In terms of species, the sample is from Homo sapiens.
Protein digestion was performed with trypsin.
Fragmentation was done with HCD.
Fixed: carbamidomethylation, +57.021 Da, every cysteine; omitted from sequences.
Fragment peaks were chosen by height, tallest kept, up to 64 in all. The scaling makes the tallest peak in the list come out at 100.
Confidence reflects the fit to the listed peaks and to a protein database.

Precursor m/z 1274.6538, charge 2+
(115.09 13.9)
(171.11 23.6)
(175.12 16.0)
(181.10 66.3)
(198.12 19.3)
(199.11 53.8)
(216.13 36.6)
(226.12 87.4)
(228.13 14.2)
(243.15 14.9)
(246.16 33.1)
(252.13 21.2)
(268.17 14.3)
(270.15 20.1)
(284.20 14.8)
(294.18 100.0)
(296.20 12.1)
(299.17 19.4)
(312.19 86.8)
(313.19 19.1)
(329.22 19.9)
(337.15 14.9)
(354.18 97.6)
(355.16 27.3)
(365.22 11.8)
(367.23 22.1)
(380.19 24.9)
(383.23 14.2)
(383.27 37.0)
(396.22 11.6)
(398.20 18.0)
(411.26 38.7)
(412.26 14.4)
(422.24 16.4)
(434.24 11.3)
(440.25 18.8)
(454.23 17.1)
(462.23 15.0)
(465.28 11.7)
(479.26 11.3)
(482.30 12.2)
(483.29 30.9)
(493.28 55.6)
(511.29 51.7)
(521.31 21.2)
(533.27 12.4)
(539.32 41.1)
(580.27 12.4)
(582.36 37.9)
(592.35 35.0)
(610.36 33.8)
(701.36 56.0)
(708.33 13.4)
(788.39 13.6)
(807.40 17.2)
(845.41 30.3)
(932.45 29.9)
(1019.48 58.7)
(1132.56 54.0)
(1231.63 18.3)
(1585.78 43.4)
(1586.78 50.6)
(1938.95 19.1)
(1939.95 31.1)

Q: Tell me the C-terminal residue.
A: The residue is arginine (R).

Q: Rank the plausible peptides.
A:
1) GAAPTLVPQQPEQVLSSGSPAASEAR 99%

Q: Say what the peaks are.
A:
y1	175.12
y2	246.16
internal APT-H2O	252.13
internal APT	270.15
internal PTL-H2O	294.18
internal PTL	312.19
internal QPE-H2O	337.15
internal PQQ	354.18
internal QPE	355.16
b5-H2O	380.19
internal APTL	383.23
b5	398.20
internal PTLV	411.26
internal PEQV	454.23
y4	462.23
a6	483.29
b6-H2O	493.28
b6	511.29
y5	533.27
internal PQQPE	580.27
a7	582.36
b7-H2O	592.35
b7	610.36
y7	701.36
internal PQQPEQ	708.33
y8	788.39
y9	845.41
y10	932.45
y11	1019.48
y12	1132.56
y13	1231.63
y16	1585.78
y16 isotope	1586.78
y19	1938.95
y19 isotope	1939.95

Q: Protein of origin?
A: Pro-interleukin-16 (IL16, Q14005), residues 890 to 915.

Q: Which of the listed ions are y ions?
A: y1, y2, y4, y5, y7, y8, y9, y10, y11, y12, y13, y16 and y19.